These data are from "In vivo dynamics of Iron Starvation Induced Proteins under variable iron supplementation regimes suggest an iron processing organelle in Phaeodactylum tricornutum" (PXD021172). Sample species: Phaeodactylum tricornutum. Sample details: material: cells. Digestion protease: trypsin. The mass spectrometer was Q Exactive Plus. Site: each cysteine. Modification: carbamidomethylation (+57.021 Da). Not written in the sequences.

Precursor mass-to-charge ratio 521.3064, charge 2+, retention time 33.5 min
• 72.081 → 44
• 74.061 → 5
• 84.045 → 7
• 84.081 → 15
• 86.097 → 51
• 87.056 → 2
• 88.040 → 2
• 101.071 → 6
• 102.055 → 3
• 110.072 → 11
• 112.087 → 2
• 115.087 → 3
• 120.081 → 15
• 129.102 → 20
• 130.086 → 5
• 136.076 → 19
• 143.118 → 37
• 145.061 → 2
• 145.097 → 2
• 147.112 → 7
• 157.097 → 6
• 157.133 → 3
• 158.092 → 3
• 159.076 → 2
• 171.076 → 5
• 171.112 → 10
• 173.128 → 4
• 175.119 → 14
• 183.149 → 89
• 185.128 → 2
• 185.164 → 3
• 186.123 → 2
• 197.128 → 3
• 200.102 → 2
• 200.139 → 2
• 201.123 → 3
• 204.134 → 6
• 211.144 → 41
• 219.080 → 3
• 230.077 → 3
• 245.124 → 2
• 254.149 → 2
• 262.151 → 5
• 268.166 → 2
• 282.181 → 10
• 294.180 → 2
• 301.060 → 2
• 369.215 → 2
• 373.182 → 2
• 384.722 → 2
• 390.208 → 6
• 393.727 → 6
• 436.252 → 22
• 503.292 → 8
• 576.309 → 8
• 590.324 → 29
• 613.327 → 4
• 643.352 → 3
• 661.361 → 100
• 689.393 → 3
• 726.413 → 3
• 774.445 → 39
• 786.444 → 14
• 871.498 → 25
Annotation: {"175.119": "y1 +R", "262.151": "y2 +S", "576.309": "y5 +TNV", "689.393": "y6 +L", "786.444": "y7 +P", "393.727": "y7²⁺", "157.097": "b2 +GV", "158.092": "y1-NH3", "245.124": "y2-NH3", "384.722": "y7-H2O²⁺", "129.102": "a2", "72.081": "imm V", "74.061": "imm T", "86.097": "imm L/I", "87.056": "imm N", "112.087": "imm R-NH3"}
First choice: GVVPLTNVSR
How sure: near certain
Mods: none | Error: +0.4 ppm | Matched intensity: 25% | Backbone bonds with an ion: 6 of 9 | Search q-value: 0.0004 | Protein: Pseudouridine synthase I TruA alpha/beta domain-containing protein (PTTT1_LOCUS8031, A0A8J9X3Q6) | Organism: Phaeodactylum tricornutum | Neutral mass: 1040.598 Da | Residues whose order the peaks leave open: G1-V2, T6-V8